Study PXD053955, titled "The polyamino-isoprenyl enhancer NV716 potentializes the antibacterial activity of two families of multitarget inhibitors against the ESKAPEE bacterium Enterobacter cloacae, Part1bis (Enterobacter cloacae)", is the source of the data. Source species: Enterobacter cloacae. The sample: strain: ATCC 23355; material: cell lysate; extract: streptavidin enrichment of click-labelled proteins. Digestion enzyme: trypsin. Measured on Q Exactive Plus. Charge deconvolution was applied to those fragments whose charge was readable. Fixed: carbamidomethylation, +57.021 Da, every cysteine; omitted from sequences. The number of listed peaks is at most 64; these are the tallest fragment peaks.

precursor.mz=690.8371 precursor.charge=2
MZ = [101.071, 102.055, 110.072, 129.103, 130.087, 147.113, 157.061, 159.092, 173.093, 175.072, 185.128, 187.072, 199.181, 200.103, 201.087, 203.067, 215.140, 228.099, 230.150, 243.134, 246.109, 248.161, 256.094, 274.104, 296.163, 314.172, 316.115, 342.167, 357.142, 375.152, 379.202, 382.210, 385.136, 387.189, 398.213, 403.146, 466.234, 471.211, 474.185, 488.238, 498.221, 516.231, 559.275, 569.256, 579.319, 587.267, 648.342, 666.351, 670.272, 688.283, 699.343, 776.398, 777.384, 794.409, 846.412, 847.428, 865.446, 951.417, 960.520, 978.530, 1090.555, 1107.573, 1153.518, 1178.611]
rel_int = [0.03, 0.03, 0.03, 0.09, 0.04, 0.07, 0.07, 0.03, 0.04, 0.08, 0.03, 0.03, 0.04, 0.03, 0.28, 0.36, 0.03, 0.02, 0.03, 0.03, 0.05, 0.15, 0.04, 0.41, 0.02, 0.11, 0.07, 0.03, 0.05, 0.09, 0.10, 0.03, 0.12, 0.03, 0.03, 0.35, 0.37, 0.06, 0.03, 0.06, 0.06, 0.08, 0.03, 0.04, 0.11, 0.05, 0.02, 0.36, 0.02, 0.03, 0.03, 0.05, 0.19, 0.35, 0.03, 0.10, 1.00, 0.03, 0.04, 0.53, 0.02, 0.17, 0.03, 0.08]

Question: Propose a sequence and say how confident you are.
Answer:
* SDAELAQSISMTK | confident, 99%

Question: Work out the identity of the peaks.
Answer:
- immonium Q, 101.071
- immonium E, 102.055
- y1-H2O, 129.103
- y1-NH3, 130.087
- y1, 147.113
- int AE-CO, 173.093
- a2, 175.072
- int LA, 185.128
- int DA, 187.072
- int AQ, 200.103
- int AE, 201.087
- b2, 203.067
- int EL-CO, 215.140
- y2-H2O, 230.150
- int EL, 243.134
- a3, 246.109
- y2, 248.161
- b3-H2O, 256.094
- b3, 274.104
- int AEL-H2O, 296.163
- int AEL, 314.172
- int DAE, 316.115
- a4, 375.152
- y3, 379.202
- b4-H2O, 385.136
- b4, 403.146
- y4, 466.234
- a5, 488.238
- b5-H2O, 498.221
- b5, 516.231
- a6, 559.275
- b6-H2O, 569.256
- y5, 579.319
- b6, 587.267
- y6-H2O, 648.342
- y6, 666.351
- y7-H2O, 776.398
- y7-NH3, 777.384
- y7, 794.409
- y8-H2O, 847.428
- y8, 865.446
- y9-H2O, 960.520
- y9, 978.530
- y10-NH3, 1090.555
- y10, 1107.573
- y11, 1178.611